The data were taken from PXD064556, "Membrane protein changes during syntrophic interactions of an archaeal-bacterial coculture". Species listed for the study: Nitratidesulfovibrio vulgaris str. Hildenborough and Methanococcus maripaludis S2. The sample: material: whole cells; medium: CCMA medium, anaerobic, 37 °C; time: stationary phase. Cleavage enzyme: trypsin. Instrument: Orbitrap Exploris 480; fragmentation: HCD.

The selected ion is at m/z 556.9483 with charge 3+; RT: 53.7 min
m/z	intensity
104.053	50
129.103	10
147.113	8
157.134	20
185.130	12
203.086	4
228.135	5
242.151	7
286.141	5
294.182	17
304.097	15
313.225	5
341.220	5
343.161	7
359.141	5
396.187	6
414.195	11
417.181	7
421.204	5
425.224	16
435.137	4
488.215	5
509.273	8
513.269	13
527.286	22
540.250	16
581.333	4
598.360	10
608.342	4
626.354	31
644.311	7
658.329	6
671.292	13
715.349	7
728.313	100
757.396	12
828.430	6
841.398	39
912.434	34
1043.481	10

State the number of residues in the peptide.
16 amino acid residues.

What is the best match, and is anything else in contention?
IAGVADVMALGMDMFK
Confidence in the match: confident

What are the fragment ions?
immonium M = 104.053 | y1-H2O = 129.103 | y1 = 147.113 | a2 = 157.134 | b2 = 185.130 | MA internal = 203.086 | AGV internal = 228.135 | b3 = 242.151 | VAD internal = 286.141 | y2 = 294.182 | GMD internal = 304.097 | a4 = 313.225 | b4 = 341.220 | GVAD internal = 343.161 | ADVM internal = 417.181 | y7 2+ = 421.204 | y3 = 425.224 | GMDM internal = 435.137 | b6-H2O = 509.273 | b6 = 527.286 | y4 = 540.250 | a7 = 598.360 | b7-H2O = 608.342 | b7 = 626.354 | y5 = 671.292 | y6 = 728.313 | b8 = 757.396 | b9 = 828.430 | y7 = 841.398 | y8 = 912.434 | y9 = 1043.481

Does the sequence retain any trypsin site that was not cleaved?
Missed cleavages: none.

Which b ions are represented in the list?
b2, b3, b4, b6, b7, b8 and b9.

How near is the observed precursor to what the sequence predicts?
A theoretical m/z of 556.9434 puts the error at +8.7 ppm.

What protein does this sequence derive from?
inorganic diphosphatase (ppaC, Q72BJ9, Nitratidesulfovibrio vulgaris), residues 169 to 184.